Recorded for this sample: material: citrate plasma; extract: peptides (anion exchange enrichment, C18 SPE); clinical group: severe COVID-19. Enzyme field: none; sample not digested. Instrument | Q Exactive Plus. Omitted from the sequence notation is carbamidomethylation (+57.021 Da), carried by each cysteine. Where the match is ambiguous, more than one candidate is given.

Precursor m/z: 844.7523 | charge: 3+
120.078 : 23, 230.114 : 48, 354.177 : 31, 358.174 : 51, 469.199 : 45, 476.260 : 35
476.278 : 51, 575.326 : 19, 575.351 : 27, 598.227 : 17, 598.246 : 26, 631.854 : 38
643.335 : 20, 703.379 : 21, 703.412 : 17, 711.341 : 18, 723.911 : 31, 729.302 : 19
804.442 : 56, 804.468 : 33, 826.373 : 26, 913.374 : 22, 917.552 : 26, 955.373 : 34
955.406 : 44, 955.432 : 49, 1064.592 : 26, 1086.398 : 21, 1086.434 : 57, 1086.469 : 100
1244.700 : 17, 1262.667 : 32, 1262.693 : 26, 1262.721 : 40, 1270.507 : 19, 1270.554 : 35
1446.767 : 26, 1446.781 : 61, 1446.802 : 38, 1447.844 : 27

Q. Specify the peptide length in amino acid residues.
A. Residue count: 22.

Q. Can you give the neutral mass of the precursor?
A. 2531.235 Da; that is (m/z − 1.00728) times 3.

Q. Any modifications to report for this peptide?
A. Negative.

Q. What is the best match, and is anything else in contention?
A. {"TQQPQQDEMPSPTFLTQVKESL": 0.99}

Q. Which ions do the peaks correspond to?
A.
y4 476.28
y5 575.35
y6 703.41
y7 804.44
y8 917.55
y9 1064.59
y11 1262.69
y11++ 631.85
y13 1446.78
y13++ 723.91
b2 230.11
b3 358.17
b6 711.34
b7 826.37
b8 955.41
b9 1086.47
b11 1270.55
y11-H2O 1244.70
internal QQP 354.18
internal PQQD 469.20
internal PQQDE 598.25
F immonium 120.08

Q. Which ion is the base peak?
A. The ion b9 gives the peak at m/z 1086.469; it corresponds to the first 9 residues (TQQPQQDEM), charge 1+.